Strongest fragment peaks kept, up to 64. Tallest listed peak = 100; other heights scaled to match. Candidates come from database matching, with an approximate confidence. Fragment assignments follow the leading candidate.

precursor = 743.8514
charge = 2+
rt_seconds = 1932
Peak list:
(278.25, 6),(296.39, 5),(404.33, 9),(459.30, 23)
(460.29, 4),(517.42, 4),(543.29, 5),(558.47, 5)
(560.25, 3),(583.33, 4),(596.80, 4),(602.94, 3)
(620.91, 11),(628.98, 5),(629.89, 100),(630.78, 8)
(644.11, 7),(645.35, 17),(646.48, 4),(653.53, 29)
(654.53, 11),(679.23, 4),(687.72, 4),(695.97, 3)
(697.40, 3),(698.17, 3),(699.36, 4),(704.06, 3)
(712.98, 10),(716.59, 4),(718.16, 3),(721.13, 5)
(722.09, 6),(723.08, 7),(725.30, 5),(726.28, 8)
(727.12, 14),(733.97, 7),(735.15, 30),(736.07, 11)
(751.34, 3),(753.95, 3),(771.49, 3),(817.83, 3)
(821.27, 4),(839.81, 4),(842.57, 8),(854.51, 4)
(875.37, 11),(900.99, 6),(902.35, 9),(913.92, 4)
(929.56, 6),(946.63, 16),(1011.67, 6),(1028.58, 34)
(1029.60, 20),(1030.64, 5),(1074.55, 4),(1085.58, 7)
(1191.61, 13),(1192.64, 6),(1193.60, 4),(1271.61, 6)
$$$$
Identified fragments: y5 645.35, b7 842.57, b8 929.56, b9 1028.58, b10 1191.61, y2-H2O 278.25, b6-NH3 697.40, b4-NH3 or y3 459.30, b11 2+ or y11-H2O 2+ 653.53, p-H2O 2+ 735.15, y5 M+1 646.48, b9 M+1 1029.60
Peptide call: YLQAHTQSVYNY
Confidence in the match: confident, 99%
PTMs: none
Monoisotopic mass: 1485.6888 Da
Precursor error: -0.4 ppm
Backbone bonds with an ion: 4 of 11
Precursor neutral mass: 1485.688 Da
Order not shown by the fragments: Y1-Q7, N11-Y12

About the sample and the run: The sample material stems from Homo sapiens. Experimental condition: material: breast cancer cell line chromatin; extract: chromatin immunoprecipitation (RIME). The proteins had been digested by trypsin. How were the spectra acquired? On LTQ Orbitrap Velos, using CID. Expect fragment mass errors of up to 0.5 m/z.